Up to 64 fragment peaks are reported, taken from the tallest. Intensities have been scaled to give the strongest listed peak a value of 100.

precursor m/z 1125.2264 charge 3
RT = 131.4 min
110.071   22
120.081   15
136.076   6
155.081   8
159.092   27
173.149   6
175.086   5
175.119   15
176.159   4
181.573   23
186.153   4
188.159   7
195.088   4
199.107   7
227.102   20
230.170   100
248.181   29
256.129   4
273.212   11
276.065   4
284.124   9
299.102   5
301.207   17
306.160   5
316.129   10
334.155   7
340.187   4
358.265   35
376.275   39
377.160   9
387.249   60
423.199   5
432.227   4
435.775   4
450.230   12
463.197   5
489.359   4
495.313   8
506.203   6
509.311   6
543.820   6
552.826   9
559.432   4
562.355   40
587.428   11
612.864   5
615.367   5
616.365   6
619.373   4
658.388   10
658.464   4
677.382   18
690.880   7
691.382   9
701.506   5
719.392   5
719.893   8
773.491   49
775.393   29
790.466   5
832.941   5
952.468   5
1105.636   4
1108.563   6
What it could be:
1. (+229.16)-K(+229.16)ADPFSFEGPEIVDC(+57.02)DGC(+57.02)TIDWK(+229.16) | 0.99
Matched intensity: 58% | Protein: Nucleosome assembly protein 1-like 4 (Nap1l4, Q78ZA7) | Precursor neutral mass: 3372.657 Da | Stretches of unproven order: F7-E8, P10-D16, G17-T19
Fragment ions: y1+ = 376.28, y2+ = 562.36, y3+ = 677.38, y4+ = 790.47, y7+ = 1108.56, b1+ = 587.43, b2+ = 658.46, b3+ = 773.49, b3++ = 387.25, b4++ = 435.78, b5++ = 509.31, b6++ = 552.83, b8++ = 690.88, b9++ = 719.39, y1-H2O+ = 358.27, b6-H2O++ = 543.82, a1+ = 559.43, internal ADP = 284.12, internal PEI = 340.19, immonium F = 120.08, immonium W = 159.09, cleaved tag = 230.17, b8++ iso1 = 691.38, b9++ iso1 = 719.89

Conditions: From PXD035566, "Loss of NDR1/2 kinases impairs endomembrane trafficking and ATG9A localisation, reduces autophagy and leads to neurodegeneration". Sampled organism(s): Mus musculus. The sample: strain: C57BL/6J background; material: hippocampus; time: postnatal day 20; extract: total proteome (phospho-enrichment flow-through), high-pH reversed-phase fraction; tmt mix: 5 control and 5 Ndr1/2 double knockout hippocampi; fraction: high-pH fraction 4. The peptides come from proteins digested with trypsin. Run on Orbitrap Eclipse, fragmented with HCD.